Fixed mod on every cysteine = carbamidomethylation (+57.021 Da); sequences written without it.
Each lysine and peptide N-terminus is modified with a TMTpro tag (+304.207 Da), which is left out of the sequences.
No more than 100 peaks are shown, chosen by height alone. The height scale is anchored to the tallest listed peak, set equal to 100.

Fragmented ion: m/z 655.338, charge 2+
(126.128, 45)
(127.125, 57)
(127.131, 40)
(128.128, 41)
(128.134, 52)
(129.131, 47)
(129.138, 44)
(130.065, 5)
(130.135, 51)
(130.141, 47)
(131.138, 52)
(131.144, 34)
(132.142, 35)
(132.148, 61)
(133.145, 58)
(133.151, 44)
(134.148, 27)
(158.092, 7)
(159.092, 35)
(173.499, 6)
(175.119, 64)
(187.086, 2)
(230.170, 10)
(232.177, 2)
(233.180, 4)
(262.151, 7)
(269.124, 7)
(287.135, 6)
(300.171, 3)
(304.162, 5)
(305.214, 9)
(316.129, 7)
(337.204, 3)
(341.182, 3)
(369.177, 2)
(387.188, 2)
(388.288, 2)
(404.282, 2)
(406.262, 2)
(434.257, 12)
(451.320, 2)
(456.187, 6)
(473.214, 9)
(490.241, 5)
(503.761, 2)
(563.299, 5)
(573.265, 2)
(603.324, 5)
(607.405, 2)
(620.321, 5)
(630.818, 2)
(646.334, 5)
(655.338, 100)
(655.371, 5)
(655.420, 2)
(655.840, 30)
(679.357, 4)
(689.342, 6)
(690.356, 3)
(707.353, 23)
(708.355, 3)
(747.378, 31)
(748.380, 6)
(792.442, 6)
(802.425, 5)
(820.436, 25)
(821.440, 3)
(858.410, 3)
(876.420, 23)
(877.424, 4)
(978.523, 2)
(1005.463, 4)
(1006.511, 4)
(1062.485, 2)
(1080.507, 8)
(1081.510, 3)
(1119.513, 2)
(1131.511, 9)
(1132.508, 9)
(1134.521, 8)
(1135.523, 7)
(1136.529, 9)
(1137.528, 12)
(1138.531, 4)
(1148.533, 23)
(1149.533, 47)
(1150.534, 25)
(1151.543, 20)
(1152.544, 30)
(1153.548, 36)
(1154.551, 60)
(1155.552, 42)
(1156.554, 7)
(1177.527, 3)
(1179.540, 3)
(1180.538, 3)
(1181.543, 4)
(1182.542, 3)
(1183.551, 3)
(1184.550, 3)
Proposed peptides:
- EEGSLWER (prob. 99%)
PTMs: only the fixed ones | Chemical formula: C51[13C]7H89N13[15N]2O19 | Monoisotopic mass: 1308.6635 Da | Intensity explained: 72% | Bond coverage: 7 of 7
Peak identities:
175.119,y(1)
304.162,y(2)
490.241,y(3)
603.324,y(4)
690.356,y(5)
747.378,y(6)
876.420,y(7)
434.257,b(1)
563.299,b(2)
620.321,b(3)
707.353,b(4)
820.436,b(5)
1006.511,b(6)
158.092,y(1)-NH3
287.135,y(2)-NH3
473.214,y(3)-NH3
858.410,y(7)-H2O
689.342,b(4)-H2O
802.425,b(5)-H2O
406.262,a(1)
679.357,a(4)
792.442,a(5)
978.523,a(6)
646.334,parent-H2O(2+)
655.338,parent(2+)
300.171,internal LW
316.129,internal WE
387.188,internal EGSL
159.092,imm W
305.214,intact tag
126.128,tag reporter
127.125,tag reporter
127.131,tag reporter
128.128,tag reporter
128.134,tag reporter
129.131,tag reporter
129.138,tag reporter
130.135,tag reporter
130.141,tag reporter
131.138,tag reporter
131.144,tag reporter
132.142,tag reporter
132.148,tag reporter
133.145,tag reporter
133.151,tag reporter
134.148,tag reporter
655.840,parent(2+) 13C
708.355,b(4) 13C
748.380,y(6) 13C
821.440,b(5) 13C
877.424,y(7) 13C

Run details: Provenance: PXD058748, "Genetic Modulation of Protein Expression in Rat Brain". Species of origin: Rattus norvegicus. Recorded for this sample: material: whole brain. Enzymatic digestion was performed using trypsin. Mass spectrometer Orbitrap Fusion, fragmentation HCD.